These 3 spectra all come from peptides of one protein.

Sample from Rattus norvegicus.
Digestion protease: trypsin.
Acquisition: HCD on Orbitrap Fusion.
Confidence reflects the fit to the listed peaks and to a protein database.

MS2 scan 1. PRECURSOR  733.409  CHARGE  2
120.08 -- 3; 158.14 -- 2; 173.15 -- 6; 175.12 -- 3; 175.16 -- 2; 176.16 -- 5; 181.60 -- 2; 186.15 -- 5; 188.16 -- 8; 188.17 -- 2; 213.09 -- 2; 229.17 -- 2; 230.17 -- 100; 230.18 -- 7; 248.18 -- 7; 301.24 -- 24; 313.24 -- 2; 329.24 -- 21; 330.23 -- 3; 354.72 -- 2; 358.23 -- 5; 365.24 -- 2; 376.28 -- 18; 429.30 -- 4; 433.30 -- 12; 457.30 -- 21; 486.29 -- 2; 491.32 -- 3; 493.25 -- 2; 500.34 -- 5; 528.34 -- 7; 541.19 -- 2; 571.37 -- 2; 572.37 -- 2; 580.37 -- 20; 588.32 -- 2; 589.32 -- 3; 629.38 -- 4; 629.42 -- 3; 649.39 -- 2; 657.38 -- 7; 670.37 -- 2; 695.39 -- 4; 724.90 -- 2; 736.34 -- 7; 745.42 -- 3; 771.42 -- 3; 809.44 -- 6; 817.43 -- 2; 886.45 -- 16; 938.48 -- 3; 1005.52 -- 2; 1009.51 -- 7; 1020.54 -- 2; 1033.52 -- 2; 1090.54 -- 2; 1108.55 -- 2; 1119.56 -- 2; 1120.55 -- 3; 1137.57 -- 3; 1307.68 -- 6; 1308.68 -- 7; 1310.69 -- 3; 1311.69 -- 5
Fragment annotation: 376.28 -> y_1, 433.30 -> y_2, 580.37 -> y_3, 695.39 -> y_4, 809.44 -> y_5, 938.48 -> y_6, 1009.51 -> y_7, 1137.57 -> y_8, 329.24 -> b_1, 457.30 -> b_2, 528.34 -> b_3, 657.38 -> b_4, 771.42 -> b_5, 886.45 -> b_6, 1033.52 -> b_7, 1090.54 -> b_8, 1119.56 -> y_8-H2O, 1120.55 -> y_8-NH3, 301.24 -> a_1, 429.30 -> a_2, 500.34 -> a_3, 629.38 -> a_4, 1005.52 -> a_7, 724.90 -> precursor-NH3^2+, 120.08 -> immonium F, 230.17 -> whole tag
Candidate: (+229.16)-VQAENDFGK(+229.16) (99%)

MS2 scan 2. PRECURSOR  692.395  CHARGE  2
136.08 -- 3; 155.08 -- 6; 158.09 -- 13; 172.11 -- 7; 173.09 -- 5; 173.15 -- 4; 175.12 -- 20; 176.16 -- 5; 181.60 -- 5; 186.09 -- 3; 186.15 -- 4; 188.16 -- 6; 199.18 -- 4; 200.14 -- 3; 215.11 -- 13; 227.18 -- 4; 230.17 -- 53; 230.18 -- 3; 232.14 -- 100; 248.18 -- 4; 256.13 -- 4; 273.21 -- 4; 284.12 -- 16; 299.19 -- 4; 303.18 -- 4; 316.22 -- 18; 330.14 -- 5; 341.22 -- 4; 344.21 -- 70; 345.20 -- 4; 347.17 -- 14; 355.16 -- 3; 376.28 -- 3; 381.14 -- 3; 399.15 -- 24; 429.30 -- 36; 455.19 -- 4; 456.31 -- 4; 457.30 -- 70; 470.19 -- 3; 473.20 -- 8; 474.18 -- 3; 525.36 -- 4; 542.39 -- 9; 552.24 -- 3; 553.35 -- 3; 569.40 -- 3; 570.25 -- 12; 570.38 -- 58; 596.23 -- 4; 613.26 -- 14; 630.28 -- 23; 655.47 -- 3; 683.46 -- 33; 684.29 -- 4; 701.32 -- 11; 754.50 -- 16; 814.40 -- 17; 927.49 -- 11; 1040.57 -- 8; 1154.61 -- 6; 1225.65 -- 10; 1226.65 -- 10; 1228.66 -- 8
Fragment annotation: 175.12 -> y_1, 232.14 -> y_2, 347.17 -> y_3, 630.28 -> y_6, 701.32 -> y_7, 814.40 -> y_8, 927.49 -> y_9, 1040.57 -> y_10, 344.21 -> b_1, 457.30 -> b_2, 570.38 -> b_3, 683.46 -> b_4, 754.50 -> b_5, 158.09 -> y_1-NH3, 215.11 -> y_2-NH3, 330.14 -> y_3-NH3, 613.26 -> y_6-NH3, 684.29 -> y_7-NH3, 553.35 -> b_3-NH3, 316.22 -> a_1, 429.30 -> a_2, 542.39 -> a_3, 655.47 -> a_4, 155.08 -> int PG, 199.18 -> int LI-CO, 227.18 -> int LI, 284.12 -> int PGE, 355.16 -> int APGE, 399.15 -> int PGED, 230.17 -> whole tag
Candidate: (+229.16)-NLILAPGEDGR (99%)

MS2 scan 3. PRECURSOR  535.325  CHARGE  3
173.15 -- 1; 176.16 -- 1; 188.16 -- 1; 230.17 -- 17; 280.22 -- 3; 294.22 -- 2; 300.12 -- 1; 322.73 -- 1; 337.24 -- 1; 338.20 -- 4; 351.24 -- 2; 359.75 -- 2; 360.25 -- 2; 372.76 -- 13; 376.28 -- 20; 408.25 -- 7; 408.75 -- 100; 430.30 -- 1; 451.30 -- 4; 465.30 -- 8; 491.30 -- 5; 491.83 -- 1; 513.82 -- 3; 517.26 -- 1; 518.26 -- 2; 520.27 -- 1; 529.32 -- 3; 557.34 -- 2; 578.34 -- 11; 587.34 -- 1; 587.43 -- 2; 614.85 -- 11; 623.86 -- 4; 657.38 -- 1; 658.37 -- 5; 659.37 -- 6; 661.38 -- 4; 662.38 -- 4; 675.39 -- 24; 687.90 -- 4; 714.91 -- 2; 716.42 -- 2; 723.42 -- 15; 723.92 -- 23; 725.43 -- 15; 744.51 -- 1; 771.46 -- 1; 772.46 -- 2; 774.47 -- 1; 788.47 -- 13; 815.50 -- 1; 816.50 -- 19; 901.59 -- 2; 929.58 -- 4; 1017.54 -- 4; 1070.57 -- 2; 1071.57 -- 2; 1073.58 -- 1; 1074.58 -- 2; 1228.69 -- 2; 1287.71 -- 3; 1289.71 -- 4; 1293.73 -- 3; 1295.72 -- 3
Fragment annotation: 376.28 -> y_1, 491.30 -> y_2, 578.34 -> y_3, 675.39 -> y_4, 338.20 -> y_4^2+, 788.47 -> y_5, 1017.54 -> y_8, 587.43 -> b_1, 294.22 -> b_1^2+, 322.73 -> b_2^2+, 351.24 -> b_3^2+, 816.50 -> b_4, 408.75 -> b_4^2+, 929.58 -> b_5, 465.30 -> b_5^2+, 513.82 -> b_6^2+, 557.34 -> b_7^2+, 1228.69 -> b_8, 614.85 -> b_8^2+, 657.38 -> y_4-H2O, 901.59 -> a_5, 529.32 -> precursor-H2O^3+, 300.12 -> int PSD, 230.17 -> whole tag
Candidate: (+229.16)-K(+229.16)GGDLPSDK(+229.16) (99%)

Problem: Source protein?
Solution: Neurofascin (Nfasc, P97685).

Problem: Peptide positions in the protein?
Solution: KGGDLPSDK (283-291), NLILAPGEDGR (345-355), VQAENDFGK (801-809).

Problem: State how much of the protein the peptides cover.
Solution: Coverage: 29 of 1240 residues, 2%.